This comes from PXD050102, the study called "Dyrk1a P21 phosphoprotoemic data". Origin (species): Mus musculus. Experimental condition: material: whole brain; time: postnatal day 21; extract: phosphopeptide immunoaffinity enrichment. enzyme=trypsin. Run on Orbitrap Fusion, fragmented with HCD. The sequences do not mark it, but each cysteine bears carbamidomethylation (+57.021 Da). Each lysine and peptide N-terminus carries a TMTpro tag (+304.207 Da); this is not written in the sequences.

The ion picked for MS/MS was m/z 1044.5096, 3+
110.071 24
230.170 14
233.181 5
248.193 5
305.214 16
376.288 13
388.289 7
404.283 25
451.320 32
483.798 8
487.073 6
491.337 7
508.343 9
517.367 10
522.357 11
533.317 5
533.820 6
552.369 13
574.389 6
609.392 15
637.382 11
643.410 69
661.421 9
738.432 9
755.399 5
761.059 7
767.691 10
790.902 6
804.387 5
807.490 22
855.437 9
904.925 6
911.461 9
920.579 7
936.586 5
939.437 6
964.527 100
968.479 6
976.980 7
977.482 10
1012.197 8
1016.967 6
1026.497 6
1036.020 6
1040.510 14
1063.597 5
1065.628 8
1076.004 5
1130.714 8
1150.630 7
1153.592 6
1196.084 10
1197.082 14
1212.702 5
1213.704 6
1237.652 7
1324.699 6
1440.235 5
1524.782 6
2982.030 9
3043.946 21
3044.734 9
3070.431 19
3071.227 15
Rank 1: VLGS(+79.97)PPVEFHCAESSSVPEESAK
Confidence: near certain, 99%
Mods: phosphorylation on S4 | Cleavages seen: 14 of 22 | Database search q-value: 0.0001 | Protein match: Ubiquitin carboxyl-terminal hydrolase 38 (Usp38, Q8BW70) | Protein's organism: Mus musculus | Neutral mass: 3130.507 Da
Assigned peaks: y1 451.320; y2 522.357; y3 609.392; y4 738.432; y6 964.527; y7 1063.597; y8 1150.630; y9 1237.652; y10 1324.699; y12 1524.782; y19++ 1196.084; b1 404.283; b2 517.367; b3 574.389; b11++ 804.387; b4-H3PO4 643.410; b7-H3PO4 936.586; b8-H3PO4 1065.628; b9-H3PO4 1212.702; b11-H3PO4++ 755.399; b13-H3PO4++ 855.437; a1 376.288; imm H 110.071; intact tag 305.214; b9-H3PO4 iso1 1213.704